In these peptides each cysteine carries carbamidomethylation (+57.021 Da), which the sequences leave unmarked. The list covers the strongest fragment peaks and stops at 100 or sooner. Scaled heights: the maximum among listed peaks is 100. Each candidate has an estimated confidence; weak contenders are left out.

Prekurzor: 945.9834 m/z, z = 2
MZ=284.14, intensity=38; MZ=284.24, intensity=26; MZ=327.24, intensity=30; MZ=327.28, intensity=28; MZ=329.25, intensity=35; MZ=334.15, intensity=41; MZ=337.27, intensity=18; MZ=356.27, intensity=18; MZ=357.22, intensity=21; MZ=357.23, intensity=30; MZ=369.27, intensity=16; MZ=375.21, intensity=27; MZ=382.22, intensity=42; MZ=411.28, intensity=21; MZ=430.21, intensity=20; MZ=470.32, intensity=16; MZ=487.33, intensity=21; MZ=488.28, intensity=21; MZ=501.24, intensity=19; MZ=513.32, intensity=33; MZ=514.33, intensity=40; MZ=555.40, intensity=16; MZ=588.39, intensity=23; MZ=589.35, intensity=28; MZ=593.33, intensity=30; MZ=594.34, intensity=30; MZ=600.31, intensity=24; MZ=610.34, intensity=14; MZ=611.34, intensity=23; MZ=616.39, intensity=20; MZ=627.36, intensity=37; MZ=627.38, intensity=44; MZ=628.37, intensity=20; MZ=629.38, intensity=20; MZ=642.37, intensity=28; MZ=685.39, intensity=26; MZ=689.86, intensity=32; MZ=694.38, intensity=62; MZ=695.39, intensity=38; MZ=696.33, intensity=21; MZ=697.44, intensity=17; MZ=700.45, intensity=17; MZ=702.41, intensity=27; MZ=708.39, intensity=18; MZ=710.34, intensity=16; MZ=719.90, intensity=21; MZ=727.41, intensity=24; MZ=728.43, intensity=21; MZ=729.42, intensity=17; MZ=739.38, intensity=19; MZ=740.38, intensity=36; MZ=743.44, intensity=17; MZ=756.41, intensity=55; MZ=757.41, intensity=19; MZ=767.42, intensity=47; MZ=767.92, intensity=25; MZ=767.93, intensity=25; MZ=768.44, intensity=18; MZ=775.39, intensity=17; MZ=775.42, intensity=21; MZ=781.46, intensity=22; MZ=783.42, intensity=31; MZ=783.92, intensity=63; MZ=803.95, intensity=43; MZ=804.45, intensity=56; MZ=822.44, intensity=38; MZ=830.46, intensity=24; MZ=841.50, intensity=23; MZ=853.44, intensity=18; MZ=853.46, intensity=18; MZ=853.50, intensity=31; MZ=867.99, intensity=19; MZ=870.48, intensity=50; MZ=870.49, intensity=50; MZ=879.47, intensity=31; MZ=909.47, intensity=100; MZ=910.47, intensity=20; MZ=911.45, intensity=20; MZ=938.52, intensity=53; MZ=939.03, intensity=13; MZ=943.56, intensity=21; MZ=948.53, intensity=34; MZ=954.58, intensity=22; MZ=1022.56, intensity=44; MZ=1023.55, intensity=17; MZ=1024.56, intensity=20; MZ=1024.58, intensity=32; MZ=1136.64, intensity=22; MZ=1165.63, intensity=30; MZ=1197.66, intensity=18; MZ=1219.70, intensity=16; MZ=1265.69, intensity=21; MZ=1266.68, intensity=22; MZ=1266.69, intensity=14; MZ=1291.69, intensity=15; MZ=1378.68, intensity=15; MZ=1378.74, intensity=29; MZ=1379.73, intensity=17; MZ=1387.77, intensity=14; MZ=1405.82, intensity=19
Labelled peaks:
- y(5), 593.33
- y(6) +T, 694.38
- y(7) +Q, 822.44
- y(8) +S, 909.47
- y(9) +L, 1022.56
- y(12) +NEI, 1378.74
- y(12)++, 689.86
- y(15)++ +VAW, 867.99
- b(4), 327.24
- b(5) +W, 513.32
- b(6) +N, 627.38
- b(7) +E, 756.41
- b(11), 1197.66
- b(6)-NH3, 610.34
- b(7)-NH3, 739.38
- a(8), 841.50
- a(9), 954.58
- b(6) iso1, 628.37
- b(7) iso1, 757.41
- y(8) iso1, 910.47
- y(9) iso1, 1023.55
- y(12) iso1, 1379.73
Interpretation: GVVAWNEILSQTDMISK
Match confidence: firm, 99%
Chemical formula: C83H135N21O27S
Error: -1.8 ppm
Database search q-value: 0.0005
Protein match: Protein BZZ1 (BZZ1, P38822)
Organism: Saccharomyces cerevisiae
Observed mass: 1889.952 Da
Specificity: one end was not made by the enzyme
Order taken from the database: G1-V2, V3-A4, D13-K17

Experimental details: Sample organism: Saccharomyces cerevisiae. Recorded for this sample: strain: BY4741; material: isolated vacuoles; genotype: vps35 deletion; time: stationary phase. Digested with trypsin. The fragment scans are low resolution (about ±0.5 m/z).